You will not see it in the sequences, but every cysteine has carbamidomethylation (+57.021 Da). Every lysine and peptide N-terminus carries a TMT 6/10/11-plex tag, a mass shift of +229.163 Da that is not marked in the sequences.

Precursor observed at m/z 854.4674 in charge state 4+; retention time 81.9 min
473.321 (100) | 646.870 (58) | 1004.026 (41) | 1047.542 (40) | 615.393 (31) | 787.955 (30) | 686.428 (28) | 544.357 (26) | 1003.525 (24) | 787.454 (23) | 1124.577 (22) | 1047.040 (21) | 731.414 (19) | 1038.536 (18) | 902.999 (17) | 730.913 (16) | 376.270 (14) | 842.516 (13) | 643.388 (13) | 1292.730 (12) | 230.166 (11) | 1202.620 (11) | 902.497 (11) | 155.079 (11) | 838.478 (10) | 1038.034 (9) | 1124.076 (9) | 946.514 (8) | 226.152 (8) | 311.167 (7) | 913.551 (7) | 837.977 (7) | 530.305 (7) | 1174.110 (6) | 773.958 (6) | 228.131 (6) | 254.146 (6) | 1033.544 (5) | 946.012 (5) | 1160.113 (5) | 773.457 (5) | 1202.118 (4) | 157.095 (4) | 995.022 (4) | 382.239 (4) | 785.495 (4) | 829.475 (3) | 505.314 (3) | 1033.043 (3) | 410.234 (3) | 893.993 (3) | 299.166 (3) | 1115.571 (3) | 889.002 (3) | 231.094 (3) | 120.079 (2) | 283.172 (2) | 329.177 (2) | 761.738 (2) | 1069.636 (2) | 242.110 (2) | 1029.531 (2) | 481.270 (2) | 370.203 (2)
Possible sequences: {"GATALPLRAPDPAITESDSPGVGVAGVAAAPK": "99%"}
Mods: only the fixed ones | Elemental formula: C145[13C]8H254N38[15N]2O47 | Monoisotopic mass: 3413.8924 Da | Intensity explained: 91% | Protein: Tyrosine-protein kinase ABL2 (Abl2, Q4JIM5) | Position in protein: 858-889 | Protein's organism: Mus musculus | Precursor neutral mass: 3413.840 Da | Residues whose order the peaks leave open: G1-A4, P6-R8, A9-D11, P12-A13, P20-G21
Annotation:
  155.079 int. PG
  157.095 int. GV
  228.131 int. GVA
  230.166 intact tag
  231.094 int. TE
  242.110 int. SPG
  254.146 int. PGV
  299.166 int. AGVA
  311.167 int. PGVG
  376.270 y1
  410.234 int. PGVGV
  473.321 y2
  481.270 int. PGVGVA
  505.314 b8²⁺
  530.305 b4
  544.357 y3
  615.393 y4
  643.388 b5
  646.870 b11²⁺
  686.428 y5
  730.913 b13²⁺
  731.414 b13²⁺ 13C
  785.495 y6
  787.454 b14²⁺
  787.955 b14²⁺ 13C
  837.977 b15²⁺
  838.478 b15²⁺ 13C
  842.516 y7
  902.497 b16²⁺
  902.999 b16²⁺ 13C
  913.551 y8
  946.012 b17²⁺
  946.514 b17²⁺ 13C
  1003.525 b18²⁺
  1004.026 b18²⁺ 13C
  1038.034 b19-H2O²⁺
  1038.536 b19-NH3²⁺
  1047.040 b19²⁺
  1047.542 b19²⁺ 13C
  1069.636 y10
  1115.571 b21-NH3²⁺
  1124.076 b21²⁺
  1124.577 b21²⁺ 13C
  1202.118 b23²⁺
  1202.620 b23²⁺ 13C
  1292.730 b11

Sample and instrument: The biological material was derived from Mus musculus. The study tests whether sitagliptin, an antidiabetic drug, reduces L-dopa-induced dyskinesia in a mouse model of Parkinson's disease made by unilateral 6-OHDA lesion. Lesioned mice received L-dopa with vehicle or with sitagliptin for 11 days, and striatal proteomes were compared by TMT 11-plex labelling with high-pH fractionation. Experimental condition: run type: fraction series; material: striatum; mixed conditions: vehicle + L-dopa and sitagliptin + L-dopa; fraction: fraction 03. Peptides were generated by digestion with trypsin. The peptide ions were fragmented by HCD; the mass spectrometer was Orbitrap Exploris 240.